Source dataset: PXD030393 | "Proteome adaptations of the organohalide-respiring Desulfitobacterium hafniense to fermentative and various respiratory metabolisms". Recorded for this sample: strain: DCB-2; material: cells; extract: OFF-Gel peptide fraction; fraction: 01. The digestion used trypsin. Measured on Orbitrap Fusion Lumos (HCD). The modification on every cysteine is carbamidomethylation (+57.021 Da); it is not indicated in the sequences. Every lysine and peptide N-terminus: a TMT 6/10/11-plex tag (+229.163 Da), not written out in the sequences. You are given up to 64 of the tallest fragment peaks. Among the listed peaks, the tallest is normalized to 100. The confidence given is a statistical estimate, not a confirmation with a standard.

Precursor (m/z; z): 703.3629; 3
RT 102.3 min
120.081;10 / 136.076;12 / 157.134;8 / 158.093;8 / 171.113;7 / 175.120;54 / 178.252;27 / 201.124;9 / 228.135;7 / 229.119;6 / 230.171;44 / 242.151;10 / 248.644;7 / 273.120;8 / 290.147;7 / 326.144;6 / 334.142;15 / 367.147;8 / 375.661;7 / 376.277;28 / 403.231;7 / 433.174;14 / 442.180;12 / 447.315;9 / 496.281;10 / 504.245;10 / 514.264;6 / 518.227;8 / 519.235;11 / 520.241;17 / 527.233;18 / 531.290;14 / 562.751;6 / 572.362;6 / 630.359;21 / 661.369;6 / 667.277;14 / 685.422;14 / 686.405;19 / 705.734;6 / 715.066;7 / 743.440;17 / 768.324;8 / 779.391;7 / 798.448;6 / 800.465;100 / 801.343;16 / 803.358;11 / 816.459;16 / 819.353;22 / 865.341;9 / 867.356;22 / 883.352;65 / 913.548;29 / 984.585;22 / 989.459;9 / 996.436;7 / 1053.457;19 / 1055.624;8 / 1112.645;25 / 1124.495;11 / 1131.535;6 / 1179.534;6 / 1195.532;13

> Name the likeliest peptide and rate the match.
CNM[+31.9898]TDIGAAIGLVQLDR
ID confidence: probable
Other contenders: none

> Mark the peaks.
158.093 [y1-NH3] | 171.113 [internal-IG] | 175.120 [y1] | 201.124 [internal-DI-CO] | 228.135 [internal-VQ] | 229.119 [internal-DI] | 230.171 [cleaved tag] | 242.151 [internal-QL] | 273.120 [y2-NH3] | 290.147 [y2] | 403.231 [y3] | 504.245 [b2] | 514.264 [y4-NH3] | 531.290 [y4] | 630.359 [y5] | 667.277 [b3] | 743.440 [y6] | 768.324 [b4] | 800.465 [y7] | 865.341 [b5-H2O] | 883.352 [b5] | 913.548 [y8] | 984.585 [y9] | 996.436 [b6] | 1053.457 [b7] | 1055.624 [y10] | 1112.645 [y11] | 1124.495 [b8] | 1195.532 [b9]

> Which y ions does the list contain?
y1, y2, y3, y4, y5, y6, y7, y8, y9, y10 and y11.

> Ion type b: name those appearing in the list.
b2, b3, b4, b5, b6, b7, b8 and b9.